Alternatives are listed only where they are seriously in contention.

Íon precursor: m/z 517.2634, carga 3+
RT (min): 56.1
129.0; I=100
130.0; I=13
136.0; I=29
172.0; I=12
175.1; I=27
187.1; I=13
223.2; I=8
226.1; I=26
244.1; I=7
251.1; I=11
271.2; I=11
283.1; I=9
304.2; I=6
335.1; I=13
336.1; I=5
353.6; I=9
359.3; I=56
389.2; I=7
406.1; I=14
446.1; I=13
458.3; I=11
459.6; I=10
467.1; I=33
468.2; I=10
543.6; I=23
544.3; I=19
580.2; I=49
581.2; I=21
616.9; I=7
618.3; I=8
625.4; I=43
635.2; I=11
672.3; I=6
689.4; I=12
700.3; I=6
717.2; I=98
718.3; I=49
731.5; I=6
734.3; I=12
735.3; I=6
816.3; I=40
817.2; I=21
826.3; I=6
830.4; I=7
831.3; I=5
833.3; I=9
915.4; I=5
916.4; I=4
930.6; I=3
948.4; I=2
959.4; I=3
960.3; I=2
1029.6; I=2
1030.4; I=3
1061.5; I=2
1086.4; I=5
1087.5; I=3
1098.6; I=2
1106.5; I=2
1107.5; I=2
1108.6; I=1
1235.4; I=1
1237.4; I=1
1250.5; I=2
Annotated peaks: y1 +R at 175.1, y2 +E at 304.2, y3 +Y at 467.1, y4 +L at 580.2, y5 +H at 717.2, y6 +V at 816.3, y7 +V at 915.4, y7 2+ at 458.3, y9 +GN at 1086.4, y9 2+ at 543.6, y10 2+ +Y at 625.4, y11 2+ +K at 689.4, b6 at 635.2, b7 +V at 734.3, b8 +V at 833.3, y5-NH3 at 700.3, b3-H2O at 283.1, b4-H2O at 446.1, b6-NH3 at 618.3, y5 2+ or b7-NH3 2+ at 359.3, Y immonium at 136.0, y3 isotope at 468.2, y4 isotope at 581.2, y5 isotope at 718.3, b7 isotope at 735.3, y6 isotope at 817.2, y9 isotope at 1087.5
Leading candidate: GDKYGNVVHLYER
Certainty: 0.99
Runners-up: none close
Modified residues: none
Formula: C69H104N20O21
Theoretical neutral mass: 1548.7685 Da
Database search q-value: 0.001
Peptide ends: one end was not made by the enzyme
Order not shown by the fragments: G1-D2, G5-N6

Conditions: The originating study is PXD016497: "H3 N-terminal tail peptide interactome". Taxon: Xenopus laevis. The sample: material: egg extract; extract: biotinylated H3.3 N-terminal tail peptide pull-down, streptavidin beads. The proteins were cleaved with trypsin. Data were collected with HCD fragmentation on Orbitrap Fusion. Low-resolution MS/MS; allow 0.5 m/z on fragment masses.